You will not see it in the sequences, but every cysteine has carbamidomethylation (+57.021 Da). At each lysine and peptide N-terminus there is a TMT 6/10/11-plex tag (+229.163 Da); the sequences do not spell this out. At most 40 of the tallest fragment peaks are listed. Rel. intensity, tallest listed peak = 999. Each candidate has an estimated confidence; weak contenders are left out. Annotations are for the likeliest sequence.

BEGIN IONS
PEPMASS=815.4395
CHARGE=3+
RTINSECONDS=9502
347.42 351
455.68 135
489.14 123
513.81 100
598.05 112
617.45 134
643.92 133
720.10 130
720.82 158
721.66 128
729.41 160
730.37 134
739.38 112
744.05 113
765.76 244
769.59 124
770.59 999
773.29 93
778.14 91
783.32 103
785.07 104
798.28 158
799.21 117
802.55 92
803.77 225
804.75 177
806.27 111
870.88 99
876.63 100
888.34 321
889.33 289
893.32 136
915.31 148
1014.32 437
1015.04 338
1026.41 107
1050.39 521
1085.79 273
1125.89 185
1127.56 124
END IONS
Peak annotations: 347.42 y3 +ATR; 617.45 y6 +QAA; 888.34 y9 +AEA; 1125.89 b9; 729.41 b12^2+ +CAT; 1014.32 b18^2+
Suggested sequence: GIPTVETVVCATVAEAQAAATR (90%)
Mods: only the fixed ones
Formula: C101[13C]4H179N28[15N]O35S
Intensity explained: 21%
Cleavages seen: 6 of 21
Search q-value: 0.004
Cleavage: one end was not made by the enzyme
Order not fixed by the main ion series: G1-V9, C10-T12, A14-A16, Q17-A18, A20-R22

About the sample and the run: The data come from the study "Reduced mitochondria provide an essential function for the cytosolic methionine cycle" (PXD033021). This one is from Paratrimastix pyriformis. Sample details: material: cells; tmt channels: differential centrifugation subcellular fractions (LOPIT). Proteolytic enzyme: trypsin. The instrument in this experiment was Orbitrap Fusion; ions were fragmented by CID. Fragments were measured at unit resolution, so match them within 0.5 m/z.